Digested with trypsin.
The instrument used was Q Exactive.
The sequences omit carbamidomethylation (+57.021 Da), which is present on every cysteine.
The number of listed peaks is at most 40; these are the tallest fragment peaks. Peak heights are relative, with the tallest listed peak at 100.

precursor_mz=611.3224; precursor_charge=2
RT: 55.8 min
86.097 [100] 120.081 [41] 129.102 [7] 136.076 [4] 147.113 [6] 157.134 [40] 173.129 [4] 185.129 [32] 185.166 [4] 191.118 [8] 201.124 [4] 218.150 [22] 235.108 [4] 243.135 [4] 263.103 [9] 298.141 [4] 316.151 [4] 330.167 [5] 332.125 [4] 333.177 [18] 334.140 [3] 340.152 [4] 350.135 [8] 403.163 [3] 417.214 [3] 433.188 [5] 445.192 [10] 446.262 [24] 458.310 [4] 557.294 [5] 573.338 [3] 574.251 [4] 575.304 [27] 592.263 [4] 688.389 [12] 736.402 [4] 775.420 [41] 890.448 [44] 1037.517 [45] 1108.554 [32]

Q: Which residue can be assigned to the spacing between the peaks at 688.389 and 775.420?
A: The step is 87.031; serine (S) has residue mass 87.032 and matches it.

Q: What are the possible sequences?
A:
- IAFDSIEIDAK [99%]

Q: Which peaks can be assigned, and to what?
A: 86.097 -> immonium L/I, 1037.517 -> y9+, 890.448 -> y8+, 120.081 -> immonium F, 775.420 -> y7+, 157.134 -> a2+, 1108.554 -> y10+, 185.129 -> b2+, 575.304 -> y5+, 446.262 -> y4+, 218.150 -> y2+, 333.177 -> y3+, 688.389 -> y6+, 445.192 -> internal DSIE, 263.103 -> internal FD, 350.135 -> internal FDS, 129.102 -> y1-H2O+, 147.113 -> y1+, 557.294 -> y5-H2O+, 330.167 -> internal SIE, 201.124 -> y2-NH3+, 243.135 -> internal IE, 332.125 -> internal FDS-H2O, 235.108 -> internal FD-CO, 316.151 -> y3-NH3+, 334.140 -> internal AFD

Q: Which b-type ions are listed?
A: b2.

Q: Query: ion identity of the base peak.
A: m/z 86.097 represents immonium L/I, namely the immonium ion of leucine or isoleucine.

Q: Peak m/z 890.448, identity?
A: At m/z 890.448: y8+, corresponding to the last 8 residues (DSIEIDAK), charge 1+.